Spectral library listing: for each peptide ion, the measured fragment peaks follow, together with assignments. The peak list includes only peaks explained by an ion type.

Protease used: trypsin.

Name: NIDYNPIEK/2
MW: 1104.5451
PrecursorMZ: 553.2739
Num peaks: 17
211.103 2 b2-NH3
228.129 6 b2
258.140 6 y2-H2O
276.151 4 y2
325.187 2 internal NPI
326.129 2 b3-NH3
343.161 3 b3
389.232 2 y3
468.279 2 y4-H2O
486.287 46 y4
490.192 4 internal DYNP
496.258 6 y8^2
583.300 6 y5-NH3
600.331 5 y5
763.395 30 y6
878.420 100 y7
991.520 5 y8
Confidence in the match: confident, 99%